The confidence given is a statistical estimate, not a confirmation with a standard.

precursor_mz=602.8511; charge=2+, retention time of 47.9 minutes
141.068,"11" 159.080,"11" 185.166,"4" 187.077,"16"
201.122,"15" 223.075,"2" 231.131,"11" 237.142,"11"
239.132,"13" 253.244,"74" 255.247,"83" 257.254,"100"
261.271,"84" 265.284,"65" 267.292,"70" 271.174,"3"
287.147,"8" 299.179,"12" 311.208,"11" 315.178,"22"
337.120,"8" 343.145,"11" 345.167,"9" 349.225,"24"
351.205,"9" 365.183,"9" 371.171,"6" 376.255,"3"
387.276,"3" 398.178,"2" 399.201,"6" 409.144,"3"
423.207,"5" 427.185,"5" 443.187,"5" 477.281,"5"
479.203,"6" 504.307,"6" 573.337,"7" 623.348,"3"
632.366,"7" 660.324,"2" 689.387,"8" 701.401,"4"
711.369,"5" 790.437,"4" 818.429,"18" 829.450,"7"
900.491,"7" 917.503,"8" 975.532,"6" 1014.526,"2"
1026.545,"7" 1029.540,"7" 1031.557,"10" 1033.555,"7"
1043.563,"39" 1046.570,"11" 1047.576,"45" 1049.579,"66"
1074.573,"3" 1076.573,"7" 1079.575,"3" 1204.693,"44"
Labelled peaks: y3 = 387.28, y5 = 573.34, y6 = 701.40, y6²⁺ = 351.21, y7 = 829.45, b1 = 376.26, b2 = 504.31, b3 = 632.37, b4 = 689.39, b5 = 818.43, b6 = 917.50, y2-NH3 = 271.17, b6-NH3 = 900.49, a5 = 790.44, parent = 1204.69
Rank 1: (+304.21)-AQQGEVLR
Assignment confidence: 0.90
Molecular formula: C45[13C]7H90N14[15N]2O16
Calculated mass: 1203.6896 Da
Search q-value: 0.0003
Residues whose order the peaks leave open: L7-R8

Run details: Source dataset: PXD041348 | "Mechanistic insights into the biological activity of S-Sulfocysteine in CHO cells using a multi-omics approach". Source organism: Cricetulus griseus. Conditions of this sample: run type: fraction series; strain: CHO-K1 GS; material: cells; extract: tryptic peptides, high pH reversed-phase fraction; fraction: fraction 1. Proteolytic enzyme: trypsin. The instrument in this experiment was timsTOF Pro.